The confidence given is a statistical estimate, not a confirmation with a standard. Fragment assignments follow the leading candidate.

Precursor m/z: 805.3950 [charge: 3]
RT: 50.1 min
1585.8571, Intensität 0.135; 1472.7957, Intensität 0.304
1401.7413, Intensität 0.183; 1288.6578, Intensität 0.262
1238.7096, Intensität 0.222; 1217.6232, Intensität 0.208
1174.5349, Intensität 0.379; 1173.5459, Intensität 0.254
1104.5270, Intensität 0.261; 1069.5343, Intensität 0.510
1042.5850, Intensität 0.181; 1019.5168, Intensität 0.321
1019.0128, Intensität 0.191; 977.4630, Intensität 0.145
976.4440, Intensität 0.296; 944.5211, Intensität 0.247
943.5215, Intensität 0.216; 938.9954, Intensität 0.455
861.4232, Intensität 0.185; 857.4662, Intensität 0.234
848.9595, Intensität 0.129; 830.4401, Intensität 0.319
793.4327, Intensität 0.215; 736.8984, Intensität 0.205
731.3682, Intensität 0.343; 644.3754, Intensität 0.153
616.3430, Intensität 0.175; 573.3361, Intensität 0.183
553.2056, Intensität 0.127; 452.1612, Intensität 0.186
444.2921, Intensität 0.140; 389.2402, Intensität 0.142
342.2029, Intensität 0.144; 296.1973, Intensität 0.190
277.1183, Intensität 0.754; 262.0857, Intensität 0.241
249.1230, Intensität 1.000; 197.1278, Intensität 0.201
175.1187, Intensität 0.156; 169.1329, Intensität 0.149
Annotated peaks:
m/z 389.2402: y_3
m/z 861.4232: y_7
m/z 976.4440: y_8
m/z 1104.5270: y_9
m/z 1217.6232: y_10
m/z 1288.6578: y_11
m/z 1401.7413: y_12
m/z 1472.7957: y_13
m/z 736.8984: y_13^2
m/z 1585.8571: y_14
m/z 793.4327: y_14^2
m/z 857.4662: y_15^2
m/z 938.9954: y_16^2
m/z 1019.0128: y_17^2
m/z 1069.5343: y_18^2
m/z 277.1183: b_2
m/z 848.9595: y_15-NH3^2
m/z 249.1230: a_2
m/z 262.0857: TC[Carbamidomethyl] internal
m/z 452.1612: C[Carbamidomethyl]YQ internal
m/z 553.2056: TC[Carbamidomethyl]YQ internal
m/z 1019.5168: y_17^2 13C
Candidate sequences:
#1 FETC[Carbamidomethyl]YQIALAIKDEVEDLEK 0.99
Elemental formula: C107H168N24O37S
Precursor error: -3.8 ppm
Measured neutral mass: 2413.163 Da
Another precursor seems to contribute: RM[Oxidation]PTFFETFPVVLVDGDGIVR (3+), giving y_1 175.1187, y_4 444.2921, y_6 616.3430, y_7 731.3682, y_8 830.4401, y_9 943.5215, y_10 1042.5850, y_12 1238.7096

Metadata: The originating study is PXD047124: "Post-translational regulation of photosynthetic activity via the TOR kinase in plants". Sample origin: Nicotiana benthamiana. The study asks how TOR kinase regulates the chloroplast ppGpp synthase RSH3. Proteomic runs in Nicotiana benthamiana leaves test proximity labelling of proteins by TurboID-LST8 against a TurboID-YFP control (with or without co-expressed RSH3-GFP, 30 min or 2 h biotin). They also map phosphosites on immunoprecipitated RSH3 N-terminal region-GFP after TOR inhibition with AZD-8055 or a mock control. Sample details: material: leaf; treatment: biotin labelling; time: 30 min; extract: streptavidin enrichment of biotinylated proteins. Cleavage enzyme: trypsin. Fragment spectra were generated by HCD and measured on Q Exactive.